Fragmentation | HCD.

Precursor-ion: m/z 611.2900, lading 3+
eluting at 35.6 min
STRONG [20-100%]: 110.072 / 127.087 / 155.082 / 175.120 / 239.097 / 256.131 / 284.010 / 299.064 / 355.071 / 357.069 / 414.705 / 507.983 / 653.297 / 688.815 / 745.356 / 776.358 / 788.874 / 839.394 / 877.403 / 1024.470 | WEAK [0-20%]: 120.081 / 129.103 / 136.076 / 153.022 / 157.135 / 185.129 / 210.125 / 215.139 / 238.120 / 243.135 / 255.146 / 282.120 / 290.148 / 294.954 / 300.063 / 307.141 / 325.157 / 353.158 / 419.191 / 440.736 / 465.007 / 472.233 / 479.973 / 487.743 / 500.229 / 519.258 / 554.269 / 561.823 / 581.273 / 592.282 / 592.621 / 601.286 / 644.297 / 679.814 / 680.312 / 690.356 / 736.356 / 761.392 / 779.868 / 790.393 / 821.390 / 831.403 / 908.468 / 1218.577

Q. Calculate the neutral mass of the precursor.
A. The m/z less the proton mass (1.00728), all multiplied by 3, is 1830.848 Da.

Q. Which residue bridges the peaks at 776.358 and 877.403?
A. For a gap of 101.045, the match is threonine (T), with residue mass 101.048.

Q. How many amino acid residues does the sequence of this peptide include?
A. Peptide length = 18 residues.

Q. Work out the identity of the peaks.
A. 110.07: imm H | 120.08: imm F | 127.09: a2 | 155.08: b2 | 157.14: LA-CO internal | 175.12: y1 | 185.13: LA internal | 238.12: b3-H2O | 256.13: b3 | 282.12: SGH internal | 290.15: y2 | 325.16: b4-H2O | 353.16: ASGH internal | 419.19: y3 | 581.27: y10++ | 592.28: y17+++ | 592.62: y17+++ iso1 | 644.30: y12-H2O++ | 653.30: y12++ | 679.81: y13-H2O++ | 680.31: y13-NH3++ | 688.82: y13++ | 736.36: y14-H2O++ | 745.36: y14++ | 776.36: y7 | 779.87: y15-H2O++ | 788.87: y15++ | 790.39: b9-H2O | 839.39: y16++ | 877.40: y8 | 1024.47: y9

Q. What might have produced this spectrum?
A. GPTSLASGHFTGSNVEDR (very strong)